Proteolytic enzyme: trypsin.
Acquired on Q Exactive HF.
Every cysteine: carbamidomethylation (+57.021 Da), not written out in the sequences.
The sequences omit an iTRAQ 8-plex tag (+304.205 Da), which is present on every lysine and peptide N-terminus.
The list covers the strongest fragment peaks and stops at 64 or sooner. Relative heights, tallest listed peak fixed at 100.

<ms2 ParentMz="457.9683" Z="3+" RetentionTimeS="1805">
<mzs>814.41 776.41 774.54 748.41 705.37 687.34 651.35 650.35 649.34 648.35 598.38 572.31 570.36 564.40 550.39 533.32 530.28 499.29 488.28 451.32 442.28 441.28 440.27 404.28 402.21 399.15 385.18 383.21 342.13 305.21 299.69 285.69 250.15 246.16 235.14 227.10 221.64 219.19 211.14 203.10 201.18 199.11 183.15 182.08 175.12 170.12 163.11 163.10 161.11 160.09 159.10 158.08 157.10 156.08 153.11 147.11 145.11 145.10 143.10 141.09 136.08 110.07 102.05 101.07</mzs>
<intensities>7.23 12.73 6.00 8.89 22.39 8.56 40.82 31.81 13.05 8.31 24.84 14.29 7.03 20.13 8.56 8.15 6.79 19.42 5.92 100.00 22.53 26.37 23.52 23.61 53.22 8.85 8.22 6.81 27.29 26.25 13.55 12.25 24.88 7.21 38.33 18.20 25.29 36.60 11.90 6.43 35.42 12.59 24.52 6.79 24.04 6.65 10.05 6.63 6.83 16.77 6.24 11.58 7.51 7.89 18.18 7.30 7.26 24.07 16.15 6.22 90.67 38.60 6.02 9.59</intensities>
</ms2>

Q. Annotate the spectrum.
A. y1 (451.32), y2 (564.40), y4 (774.54), b1++ (221.64), b2 (499.29), b2++ (250.15), b3++ (299.69), a3 (570.36), Imm-H (110.07), intact tag (305.21)

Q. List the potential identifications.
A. HGVPLLK
Assignment confidence: fairly confident, 95%